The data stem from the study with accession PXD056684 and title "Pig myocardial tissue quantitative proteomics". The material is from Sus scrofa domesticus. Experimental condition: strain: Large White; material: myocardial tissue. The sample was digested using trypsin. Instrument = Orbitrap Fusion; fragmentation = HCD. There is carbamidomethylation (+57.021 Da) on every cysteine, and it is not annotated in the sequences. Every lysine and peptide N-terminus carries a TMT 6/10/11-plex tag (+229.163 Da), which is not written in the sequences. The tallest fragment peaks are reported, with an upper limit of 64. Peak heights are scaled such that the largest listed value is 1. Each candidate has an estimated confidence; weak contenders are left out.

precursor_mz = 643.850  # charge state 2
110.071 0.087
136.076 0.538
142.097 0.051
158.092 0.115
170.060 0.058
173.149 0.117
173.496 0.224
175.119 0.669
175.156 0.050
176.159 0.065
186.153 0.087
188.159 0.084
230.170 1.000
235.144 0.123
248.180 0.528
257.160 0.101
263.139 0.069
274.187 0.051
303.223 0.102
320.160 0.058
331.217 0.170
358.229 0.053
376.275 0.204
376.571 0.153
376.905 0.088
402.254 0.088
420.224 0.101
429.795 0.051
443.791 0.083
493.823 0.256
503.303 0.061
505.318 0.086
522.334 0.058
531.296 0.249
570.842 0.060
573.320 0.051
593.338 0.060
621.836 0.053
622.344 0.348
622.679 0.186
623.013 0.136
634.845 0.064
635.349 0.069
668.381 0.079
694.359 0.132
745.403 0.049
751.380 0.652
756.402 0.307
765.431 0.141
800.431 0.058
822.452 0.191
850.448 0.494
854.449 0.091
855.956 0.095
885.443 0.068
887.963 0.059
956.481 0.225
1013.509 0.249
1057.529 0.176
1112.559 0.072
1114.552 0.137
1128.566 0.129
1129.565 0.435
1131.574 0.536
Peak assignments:
ion	m/z
tag ion	230.170
y(1)	175.119
b(5)	751.380
imm. Y	136.076
b(6)	850.448
y(6)	756.402
b(3)	531.296
b(7)	1013.509
y(8)	956.481
a(6)	822.452
b(1)	331.217
b(4)	694.359
internal-VY-CO	235.144
y(1)-NH3	158.092
a(1)	303.223
y(3)-NH3	420.224
y(2)-NH3	257.160
b(2)	402.254
internal-VY	263.139
prec-H2O 2+ M+1	635.349
y(7)	885.443
prec-H2O 2+	634.845
a(3)	503.303
y(5)	593.338
internal-YGV	320.160
y(2)	274.187
Likeliest peptide: TAEYGVYVR - very high, 99%
Molecular formula: C56[13C]4H92N13[15N]O17; Theoretical neutral mass: 1285.6869 Da; Matched intensity: 53%; Bonds covered: 8 of 8; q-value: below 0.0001; Measured neutral mass: 1285.685 Da; Residues the ladder does not order: none